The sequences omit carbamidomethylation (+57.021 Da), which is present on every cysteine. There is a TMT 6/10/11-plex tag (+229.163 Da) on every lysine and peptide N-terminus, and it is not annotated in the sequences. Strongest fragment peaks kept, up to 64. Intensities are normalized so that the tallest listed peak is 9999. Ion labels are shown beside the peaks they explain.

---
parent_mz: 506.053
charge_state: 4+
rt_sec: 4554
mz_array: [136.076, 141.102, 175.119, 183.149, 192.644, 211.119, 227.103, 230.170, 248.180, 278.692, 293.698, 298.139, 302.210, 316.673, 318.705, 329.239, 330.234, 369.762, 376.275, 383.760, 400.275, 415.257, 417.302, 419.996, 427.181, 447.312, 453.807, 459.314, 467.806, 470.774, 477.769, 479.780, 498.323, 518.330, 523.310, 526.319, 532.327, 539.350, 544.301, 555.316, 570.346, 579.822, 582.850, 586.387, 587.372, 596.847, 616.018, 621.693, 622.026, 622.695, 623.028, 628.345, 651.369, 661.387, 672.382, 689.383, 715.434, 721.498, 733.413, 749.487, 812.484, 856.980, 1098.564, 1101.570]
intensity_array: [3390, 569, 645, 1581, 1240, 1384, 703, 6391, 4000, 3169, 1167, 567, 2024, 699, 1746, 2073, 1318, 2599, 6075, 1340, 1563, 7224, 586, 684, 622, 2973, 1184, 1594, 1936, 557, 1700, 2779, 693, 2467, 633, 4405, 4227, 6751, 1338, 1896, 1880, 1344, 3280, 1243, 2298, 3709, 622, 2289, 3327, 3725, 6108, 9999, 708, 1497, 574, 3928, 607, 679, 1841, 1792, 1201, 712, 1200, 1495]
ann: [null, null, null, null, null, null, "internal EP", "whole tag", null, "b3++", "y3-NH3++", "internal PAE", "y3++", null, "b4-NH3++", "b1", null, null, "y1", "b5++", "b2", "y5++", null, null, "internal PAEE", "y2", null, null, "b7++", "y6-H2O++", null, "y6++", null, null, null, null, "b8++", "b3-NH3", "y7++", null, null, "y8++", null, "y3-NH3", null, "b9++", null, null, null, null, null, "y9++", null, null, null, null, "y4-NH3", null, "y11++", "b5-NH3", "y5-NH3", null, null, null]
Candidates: {"VARPLPAEEPERAK": 0.99}
Modified residues: only the fixed ones; Elemental formula: C84[13C]8H155N23[15N]2O25; Cleavages seen: 11 of 13; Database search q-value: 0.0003; From protein: DNA (cytosine-5)-methyltransferase 1 (DNMT1, P26358); Taxon: Homo sapiens; Precursor neutral mass: 2020.183 Da; Order not shown by the fragments: P4-L5, P10-E11

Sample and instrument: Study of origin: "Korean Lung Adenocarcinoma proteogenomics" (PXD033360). The sample was sourced from Homo sapiens. Sample conditions: material: lung tissue; clinical group: never-smoker lung adenocarcinoma without EGFR or ALK alteration; extract: tryptic peptides, high-pH reversed-phase fraction, global proteome; fraction: 12. enzyme=trypsin. Setup: Q Exactive, HCD.